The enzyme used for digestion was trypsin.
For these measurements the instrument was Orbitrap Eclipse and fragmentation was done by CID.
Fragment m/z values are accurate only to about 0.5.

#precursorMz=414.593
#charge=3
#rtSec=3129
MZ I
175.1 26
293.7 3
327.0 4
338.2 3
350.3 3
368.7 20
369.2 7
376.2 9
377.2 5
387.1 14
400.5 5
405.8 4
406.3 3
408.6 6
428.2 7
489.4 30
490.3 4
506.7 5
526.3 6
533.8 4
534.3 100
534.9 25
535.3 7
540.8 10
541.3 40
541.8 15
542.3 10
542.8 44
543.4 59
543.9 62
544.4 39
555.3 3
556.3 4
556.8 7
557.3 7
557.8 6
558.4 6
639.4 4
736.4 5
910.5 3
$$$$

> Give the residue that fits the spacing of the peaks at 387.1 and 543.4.
Peak-to-peak difference 156.3; matches arginine (R), residue mass 156.1.

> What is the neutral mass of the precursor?
In daltons, 1240.757, from (m/z − 1.00728) × 3.

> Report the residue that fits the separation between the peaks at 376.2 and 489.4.
Gap of 113.2 observed, consistent with residue mass 113.1 for leucine or isoleucine (L/I).

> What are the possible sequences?
* (+304.21)-ALPIRPDR, probability 0.99

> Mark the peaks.
b(7) 2+ = 534.3, y(4) = 543.4, b(2) = 489.4, y(1) = 175.1, y(6)-NH3 2+ or y(6)-H2O 2+ = 368.7, y(3) = 387.1, b(1) = 376.2, y(3)-H2O = 369.2, b(5) 2+ = 428.2, y(6)-NH3 = 736.4, b(2) isotope = 490.3, y(5)-NH3 = 639.4, b(4) 2+ = 350.3

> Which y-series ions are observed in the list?
y1, y3 and y4.

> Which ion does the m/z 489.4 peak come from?
That peak, m/z 489.4, is b(2): the first 2 residues (AL), charge 1+.

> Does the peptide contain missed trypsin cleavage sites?
Missed cleavages: none.